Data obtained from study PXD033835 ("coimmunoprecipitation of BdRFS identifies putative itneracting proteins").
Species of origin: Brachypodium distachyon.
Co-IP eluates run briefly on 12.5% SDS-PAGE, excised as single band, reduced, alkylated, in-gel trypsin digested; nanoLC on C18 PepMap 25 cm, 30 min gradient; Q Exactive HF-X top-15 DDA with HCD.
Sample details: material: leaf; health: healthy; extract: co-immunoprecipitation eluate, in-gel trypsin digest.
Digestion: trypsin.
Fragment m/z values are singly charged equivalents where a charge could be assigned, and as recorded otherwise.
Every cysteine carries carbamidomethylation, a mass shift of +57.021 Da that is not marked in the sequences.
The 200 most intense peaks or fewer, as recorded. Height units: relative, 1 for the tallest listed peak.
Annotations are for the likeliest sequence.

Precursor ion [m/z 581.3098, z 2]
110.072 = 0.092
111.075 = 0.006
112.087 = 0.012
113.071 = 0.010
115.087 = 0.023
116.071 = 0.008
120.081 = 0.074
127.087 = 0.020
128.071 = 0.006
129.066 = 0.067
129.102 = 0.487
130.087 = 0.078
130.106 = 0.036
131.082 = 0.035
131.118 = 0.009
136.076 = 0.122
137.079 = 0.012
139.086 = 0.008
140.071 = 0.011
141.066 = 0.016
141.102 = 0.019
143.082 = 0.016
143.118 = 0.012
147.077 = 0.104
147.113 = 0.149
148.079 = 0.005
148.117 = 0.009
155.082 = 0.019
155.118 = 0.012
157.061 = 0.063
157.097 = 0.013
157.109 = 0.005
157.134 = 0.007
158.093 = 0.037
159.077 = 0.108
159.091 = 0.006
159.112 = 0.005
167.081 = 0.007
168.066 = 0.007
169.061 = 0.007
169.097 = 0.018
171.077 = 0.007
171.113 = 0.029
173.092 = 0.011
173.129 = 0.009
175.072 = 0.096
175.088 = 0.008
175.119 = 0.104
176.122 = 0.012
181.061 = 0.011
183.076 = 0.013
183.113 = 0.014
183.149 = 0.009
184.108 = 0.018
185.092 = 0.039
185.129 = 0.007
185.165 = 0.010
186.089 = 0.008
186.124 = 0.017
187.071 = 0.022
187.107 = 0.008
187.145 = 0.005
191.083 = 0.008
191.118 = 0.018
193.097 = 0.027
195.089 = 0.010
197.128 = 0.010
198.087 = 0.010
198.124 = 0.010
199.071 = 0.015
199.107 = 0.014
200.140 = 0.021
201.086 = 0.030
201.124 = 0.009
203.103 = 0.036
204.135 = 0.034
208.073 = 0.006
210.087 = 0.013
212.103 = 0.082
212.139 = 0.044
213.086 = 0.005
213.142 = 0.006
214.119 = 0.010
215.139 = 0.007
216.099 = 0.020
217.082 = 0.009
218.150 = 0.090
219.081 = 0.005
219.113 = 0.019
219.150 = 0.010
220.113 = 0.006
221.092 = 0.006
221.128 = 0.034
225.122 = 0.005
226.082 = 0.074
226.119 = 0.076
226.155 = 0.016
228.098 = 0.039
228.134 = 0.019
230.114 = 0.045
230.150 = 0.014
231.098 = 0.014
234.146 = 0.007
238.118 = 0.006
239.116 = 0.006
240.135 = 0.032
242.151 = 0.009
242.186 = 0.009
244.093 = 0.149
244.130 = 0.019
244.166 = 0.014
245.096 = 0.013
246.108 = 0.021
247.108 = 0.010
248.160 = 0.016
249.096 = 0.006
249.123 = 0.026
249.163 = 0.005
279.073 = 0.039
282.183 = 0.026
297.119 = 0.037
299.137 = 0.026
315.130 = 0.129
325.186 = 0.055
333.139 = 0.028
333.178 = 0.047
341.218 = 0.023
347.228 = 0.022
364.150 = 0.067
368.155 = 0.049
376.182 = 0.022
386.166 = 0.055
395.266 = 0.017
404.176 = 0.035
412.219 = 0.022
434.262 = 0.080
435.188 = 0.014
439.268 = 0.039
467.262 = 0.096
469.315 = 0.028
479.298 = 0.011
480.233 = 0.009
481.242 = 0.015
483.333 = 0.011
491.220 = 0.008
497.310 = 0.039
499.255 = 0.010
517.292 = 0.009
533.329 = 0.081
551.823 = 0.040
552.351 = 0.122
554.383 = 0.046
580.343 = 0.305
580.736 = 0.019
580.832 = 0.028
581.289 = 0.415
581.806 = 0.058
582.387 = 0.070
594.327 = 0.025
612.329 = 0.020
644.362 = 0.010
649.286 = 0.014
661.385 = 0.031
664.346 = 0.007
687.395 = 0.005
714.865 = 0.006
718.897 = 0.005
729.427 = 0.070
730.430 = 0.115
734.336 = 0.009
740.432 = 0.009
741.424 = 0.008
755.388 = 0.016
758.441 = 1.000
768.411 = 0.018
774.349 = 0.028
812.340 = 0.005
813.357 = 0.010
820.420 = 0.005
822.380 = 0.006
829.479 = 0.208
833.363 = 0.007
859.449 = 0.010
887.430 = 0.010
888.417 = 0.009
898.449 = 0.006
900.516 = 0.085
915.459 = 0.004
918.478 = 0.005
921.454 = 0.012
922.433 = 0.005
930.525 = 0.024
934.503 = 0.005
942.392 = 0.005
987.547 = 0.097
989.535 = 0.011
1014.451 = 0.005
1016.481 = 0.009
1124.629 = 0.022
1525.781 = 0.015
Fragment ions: [(147.113, "y1+"), (347.228, "y3+"), (434.262, "y4+"), (533.329, "y5+"), (661.385, "y6+"), (758.441, "y7+"), (829.479, "y8+"), (900.516, "y9+"), (987.547, "y10+"), (175.072, "b2+"), (333.139, "b4+"), (404.176, "b5+"), (129.102, "y1-H2O+"), (130.087, "y1-NH3+"), (242.186, "y2-H2O+"), (644.362, "y6-NH3+"), (740.432, "y7-H2O+"), (741.424, "y7-NH3+"), (157.061, "b2-H2O+"), (244.093, "b3-H2O+"), (315.130, "b4-H2O+"), (386.166, "b5-H2O+"), (147.077, "a2+"), (376.182, "a5+"), (115.087, "internal AA-CO"), (131.082, "internal SA-CO"), (141.066, "internal SA-H2O"), (141.102, "internal AP-CO"), (143.082, "internal AA"), (159.077, "internal SA"), (159.112, "internal VS-CO"), (169.097, "internal AP"), (173.129, "internal SL-CO"), (183.113, "internal SL-H2O"), (187.107, "internal VS"), (198.124, "internal PQ-CO"), (200.140, "internal QV-CO"), (201.124, "internal SL"), (212.103, "internal SAA-H2O"), (226.119, "internal PQ"), (228.098, "internal SSA-H2O"), (228.134, "internal QV"), (230.114, "internal SAA"), (240.135, "internal AAP"), (246.108, "internal SSA"), (325.186, "internal PQV"), (412.219, "internal PQVS"), (130.106, "y1-H2O+ 13C"), (148.079, "a2+ 13C"), (148.117, "y1+ 13C"), (245.096, "b3-H2O+ 13C")]
Suggested sequence: SSSAAPQVSSLK [0.99]
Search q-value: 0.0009 | Protein: C2 NT-type domain-containing protein (LOC100830146, I1ISM4) | Species: Brachypodium distachyon | Residues whose order the peaks leave open: S10-L11